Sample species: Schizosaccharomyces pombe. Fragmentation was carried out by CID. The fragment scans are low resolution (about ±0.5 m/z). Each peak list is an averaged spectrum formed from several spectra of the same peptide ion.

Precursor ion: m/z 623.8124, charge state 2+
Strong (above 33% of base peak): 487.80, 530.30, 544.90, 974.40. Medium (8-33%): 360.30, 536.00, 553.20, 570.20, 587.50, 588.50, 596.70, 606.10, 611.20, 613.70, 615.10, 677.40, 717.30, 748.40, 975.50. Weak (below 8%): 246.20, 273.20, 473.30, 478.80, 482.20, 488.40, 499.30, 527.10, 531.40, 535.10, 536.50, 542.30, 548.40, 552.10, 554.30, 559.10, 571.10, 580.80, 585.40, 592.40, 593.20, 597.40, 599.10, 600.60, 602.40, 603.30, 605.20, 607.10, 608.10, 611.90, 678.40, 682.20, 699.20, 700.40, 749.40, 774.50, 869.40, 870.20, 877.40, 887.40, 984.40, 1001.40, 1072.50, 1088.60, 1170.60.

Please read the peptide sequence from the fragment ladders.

Precursor m/z = 623.8124, charge = 2+, neutral mass = 1245.610 Da.

y-ion series, C-terminus onward, starting at 19.018 (water plus a proton):
y2 246.20: +227.18 = tentatively A + R, or K/Q + V, or L/I + N, order unknown
y3 360.30: +114.10 = N
y4 473.30: +113.00 = L/I
y5 530.30: +57.00 = G
y6 677.40: +147.10 = F
y7 748.40: +71.00 = A
y8 877.40: +129.00 = E
y9 974.40: +97.00 = P
y10 1088.60: +114.20 = N
Step from the last y ion to MH+: 158.02 = tentatively A + S, or G + T, order unknown

b ions: N-terminus first, starting mass one proton (1.007):
b(n) 273.20: +272.19 = an unassigned stretch
b(n) 499.30: +226.10 = tentatively E + P, or L/I + L/I, order unknown
b(n) 570.20: +70.90 = A
b(n) 717.30: +147.10 = F
b(n) 887.40: +170.10 = tentatively A + V, or G + L/I, order unknown
b(n) 1001.40: +114.00 = N
b(n) 1072.50: +71.10 = A
Last b ion to whole peptide (MH+, less water): 156.11 = R

What the steps support is [158.02 Da]NPEAFGLNAR; they leave the rest open. L is written for L/I.

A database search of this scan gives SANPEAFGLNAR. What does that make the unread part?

158.02 = SA (calculated 158.069)
The peptide's calculated mass is 1245.610 Da.

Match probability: 99%
Matched peaks:
- 246.20: y_2
- 360.30: y_3
- 473.30: y_4
- 530.30: y_5
- 677.40: y_6
- 748.40: y_7
- 877.40: y_8
- 974.40: y_9
- 487.80: y_9²⁺
- 1088.60: y_10
- 544.90: y_10²⁺
- 273.20: b_3
- 499.30: b_5
- 570.20: b_6
- 717.30: b_7
- 887.40: b_9
- 1001.40: b_10
- 1072.50: b_11
- 536.00: y_10-H2O²⁺
- 482.20: b_5-NH3
- 553.20: b_6-NH3
- 869.40: b_9-H2O
- 984.40: b_10-NH3
- 615.10: prec-H2O²⁺
- 531.40: y_5 iso1
- 554.30: b_6-NH3 iso1
- 571.10: b_6 iso1
- 678.40: y_6 iso1
- 749.40: y_7 iso1
- 975.50: y_9 iso1